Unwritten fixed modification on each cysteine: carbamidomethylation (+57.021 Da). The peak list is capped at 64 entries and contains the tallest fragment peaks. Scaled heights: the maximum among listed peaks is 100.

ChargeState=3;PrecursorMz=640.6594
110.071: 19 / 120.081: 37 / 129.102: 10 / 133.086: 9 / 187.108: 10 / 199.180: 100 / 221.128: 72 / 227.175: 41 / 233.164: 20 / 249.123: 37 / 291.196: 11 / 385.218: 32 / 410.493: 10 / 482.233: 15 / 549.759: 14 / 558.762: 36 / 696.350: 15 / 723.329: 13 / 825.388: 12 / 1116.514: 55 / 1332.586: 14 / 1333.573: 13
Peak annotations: 696.350 [y6], 825.388 [y7 +E], 1116.514 [y10 +PGH], 558.762 [y10++], 1332.586 [y12 +DT], 723.329 [y13++ +I], 227.175 [b2 +LI], 549.759 [y10-H2O++], 199.180 [a2], 221.128 [int TF-CO], 249.123 [int TF], 110.071 [immonium H], 120.081 [immonium F]
Suggested sequence: LITFIDTPGHEAFTAMR
P(correct): 0.90
Close rivals: none found
PTMs: none
Calculated monoisotopic mass: 1918.9611 Da
Share of listed intensity explained: 78%
Bonds covered: 6 of 16
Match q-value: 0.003
Precursor neutral mass: 1918.956 Da
Residues the ladder does not order: T3-F4, D6-T7, P8-H10, A12-R17

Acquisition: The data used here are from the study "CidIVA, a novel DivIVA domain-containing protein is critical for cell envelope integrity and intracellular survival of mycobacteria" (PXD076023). Recorded for this sample: organism: Mycobacterium smegmatis; material: cell lysate immunoprecipitate; treatment: anti-FLAG pull-down; time: 12 h growth. Digestion enzyme: trypsin. Data were collected with HCD fragmentation on orbitrap.